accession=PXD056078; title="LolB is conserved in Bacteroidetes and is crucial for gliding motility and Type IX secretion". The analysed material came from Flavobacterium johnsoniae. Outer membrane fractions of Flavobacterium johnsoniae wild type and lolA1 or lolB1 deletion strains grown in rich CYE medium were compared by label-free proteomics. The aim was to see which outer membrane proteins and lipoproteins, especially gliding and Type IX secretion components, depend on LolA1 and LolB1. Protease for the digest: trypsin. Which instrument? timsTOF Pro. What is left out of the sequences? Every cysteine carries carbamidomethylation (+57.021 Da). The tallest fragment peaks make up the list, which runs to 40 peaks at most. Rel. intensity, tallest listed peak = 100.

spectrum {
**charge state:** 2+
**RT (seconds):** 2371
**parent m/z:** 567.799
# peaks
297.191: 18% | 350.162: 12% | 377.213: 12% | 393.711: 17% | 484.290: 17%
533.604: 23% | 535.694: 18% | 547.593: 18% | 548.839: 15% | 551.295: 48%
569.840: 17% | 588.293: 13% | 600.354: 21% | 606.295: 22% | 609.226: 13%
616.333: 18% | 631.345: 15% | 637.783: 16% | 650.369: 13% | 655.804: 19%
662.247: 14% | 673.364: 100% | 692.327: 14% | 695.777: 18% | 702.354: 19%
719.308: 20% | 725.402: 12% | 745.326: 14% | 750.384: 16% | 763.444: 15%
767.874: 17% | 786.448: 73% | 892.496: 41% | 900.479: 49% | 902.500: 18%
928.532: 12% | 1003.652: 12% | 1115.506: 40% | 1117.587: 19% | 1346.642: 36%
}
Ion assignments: 616.333 -> y5, 673.364 -> y6 +G, 786.448 -> y7 +L, 900.479 -> y8 +N, 484.290 -> y4-NH3
Potential peptides:
1. SFNLGDLNVR (90%)
Elemental formula: C49H79N15O16
Monoisotopic mass: 1133.5829 Da
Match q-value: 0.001
Protein's organism: Flavobacterium johnsoniae